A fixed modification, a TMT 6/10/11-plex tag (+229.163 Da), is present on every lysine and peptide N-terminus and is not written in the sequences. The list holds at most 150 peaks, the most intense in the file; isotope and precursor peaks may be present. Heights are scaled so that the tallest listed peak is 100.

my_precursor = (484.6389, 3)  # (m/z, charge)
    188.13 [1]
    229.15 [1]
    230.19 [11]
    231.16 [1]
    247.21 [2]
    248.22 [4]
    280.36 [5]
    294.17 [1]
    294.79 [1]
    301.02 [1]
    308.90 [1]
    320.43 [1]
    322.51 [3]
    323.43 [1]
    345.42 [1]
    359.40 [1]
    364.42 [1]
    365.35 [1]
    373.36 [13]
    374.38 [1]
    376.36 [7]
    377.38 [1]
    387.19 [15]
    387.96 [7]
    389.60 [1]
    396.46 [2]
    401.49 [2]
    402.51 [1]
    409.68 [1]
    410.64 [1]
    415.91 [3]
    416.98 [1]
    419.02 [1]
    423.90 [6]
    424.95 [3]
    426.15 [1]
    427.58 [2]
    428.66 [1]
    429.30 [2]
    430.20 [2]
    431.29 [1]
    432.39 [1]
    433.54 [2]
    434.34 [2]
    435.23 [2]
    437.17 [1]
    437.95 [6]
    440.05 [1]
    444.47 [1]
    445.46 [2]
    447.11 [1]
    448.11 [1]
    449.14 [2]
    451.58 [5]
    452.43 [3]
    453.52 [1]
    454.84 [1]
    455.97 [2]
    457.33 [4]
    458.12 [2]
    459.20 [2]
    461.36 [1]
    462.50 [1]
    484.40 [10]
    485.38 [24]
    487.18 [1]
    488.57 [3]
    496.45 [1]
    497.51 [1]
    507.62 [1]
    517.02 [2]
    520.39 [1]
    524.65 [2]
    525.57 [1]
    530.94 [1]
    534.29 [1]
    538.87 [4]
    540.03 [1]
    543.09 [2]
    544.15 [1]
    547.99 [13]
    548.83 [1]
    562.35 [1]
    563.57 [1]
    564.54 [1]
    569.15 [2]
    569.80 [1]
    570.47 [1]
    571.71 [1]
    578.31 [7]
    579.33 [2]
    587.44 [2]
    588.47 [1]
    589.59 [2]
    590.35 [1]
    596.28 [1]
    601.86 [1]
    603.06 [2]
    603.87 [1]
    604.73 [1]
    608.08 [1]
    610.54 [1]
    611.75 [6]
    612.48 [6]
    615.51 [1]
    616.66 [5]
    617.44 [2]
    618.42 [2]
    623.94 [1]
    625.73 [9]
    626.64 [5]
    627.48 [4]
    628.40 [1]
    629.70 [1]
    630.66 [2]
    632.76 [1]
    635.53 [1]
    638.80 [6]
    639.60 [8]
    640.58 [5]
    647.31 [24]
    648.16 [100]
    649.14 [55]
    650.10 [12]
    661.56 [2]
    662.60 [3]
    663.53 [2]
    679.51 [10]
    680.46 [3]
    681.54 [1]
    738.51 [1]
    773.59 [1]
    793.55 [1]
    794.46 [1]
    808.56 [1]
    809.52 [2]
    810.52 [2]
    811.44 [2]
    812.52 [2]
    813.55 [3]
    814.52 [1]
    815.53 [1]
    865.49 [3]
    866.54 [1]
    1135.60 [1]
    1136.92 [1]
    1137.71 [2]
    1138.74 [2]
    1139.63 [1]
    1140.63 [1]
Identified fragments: 376.36 (y1); 377.38 (y1 isotope); 387.19 (b3++); 433.54 (y6++); 437.95 (b4++); 488.57 (b5++); 538.87 (b6++); 578.31 (y3); 579.33 (y3 isotope); 616.66 (a2); 679.51 (y4); 680.46 (y4 isotope); 865.49 (y6); 866.54 (y6 isotope)
Proposed sequence: KGETTTK
Chance of being right: 0.95
Formula: C55[13C]12H117N12[15N]3O19; Calculated monoisotopic mass: 1450.8964 Da; Precursor mass error: -1.0 ppm; Explained intensity: 12%; Backbone bonds with an ion: 5 of 6; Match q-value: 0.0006; Protein's organism: Streptococcus sp.; Specificity: one end was not made by the enzyme; Order taken from the database: G2-E3

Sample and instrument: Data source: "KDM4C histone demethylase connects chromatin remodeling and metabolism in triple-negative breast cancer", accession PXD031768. Species of origin: Homo sapiens. Conditions of this sample: extract: KDM4C chromatin immunoprecipitation (RIME). For digestion, trypsin was used. Fragmentation by CID; spectra measured on LTQ Orbitrap Velos. Fragments were measured at unit resolution, so match them within 0.5 m/z.